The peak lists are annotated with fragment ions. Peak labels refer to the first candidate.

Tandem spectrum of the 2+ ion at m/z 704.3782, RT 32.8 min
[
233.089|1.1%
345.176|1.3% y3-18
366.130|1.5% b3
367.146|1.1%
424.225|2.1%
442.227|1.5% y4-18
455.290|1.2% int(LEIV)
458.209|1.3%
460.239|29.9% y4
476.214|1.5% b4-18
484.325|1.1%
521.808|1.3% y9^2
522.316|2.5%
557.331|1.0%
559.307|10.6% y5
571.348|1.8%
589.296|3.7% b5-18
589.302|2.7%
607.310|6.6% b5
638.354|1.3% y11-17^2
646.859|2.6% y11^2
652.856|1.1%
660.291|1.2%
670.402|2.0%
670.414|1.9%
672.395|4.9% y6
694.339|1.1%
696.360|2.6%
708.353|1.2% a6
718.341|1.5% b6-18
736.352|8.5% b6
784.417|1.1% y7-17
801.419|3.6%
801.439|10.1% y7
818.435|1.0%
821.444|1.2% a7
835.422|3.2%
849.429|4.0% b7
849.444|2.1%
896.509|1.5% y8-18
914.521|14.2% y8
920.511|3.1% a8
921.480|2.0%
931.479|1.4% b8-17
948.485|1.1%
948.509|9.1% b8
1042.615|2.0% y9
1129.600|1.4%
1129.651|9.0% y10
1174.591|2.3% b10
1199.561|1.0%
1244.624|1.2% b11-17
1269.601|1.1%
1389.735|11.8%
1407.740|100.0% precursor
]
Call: DYSKLEIVPESK (0.99)
Precursor mass error: +8.9 ppm | Explained intensity: 82% | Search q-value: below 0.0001 | Protein: M13 family peptidase (D1632_14295, A0A3M7L7M8) | Residues: 429-440 | Protein's organism: Chryseobacterium nematophagum | Stretches of unproven order: P9-E10, S11-K12

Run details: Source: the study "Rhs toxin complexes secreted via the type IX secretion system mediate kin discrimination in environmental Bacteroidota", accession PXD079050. The sample was obtained from Chryseobacterium nematophagum. Experimental condition: material: culture supernatant (secreted proteins); genotype: wild type; time: overnight culture; extract: TCA precipitation. The protein sample was treated with trypsin for digestion. For these measurements the instrument was timsTOF HT.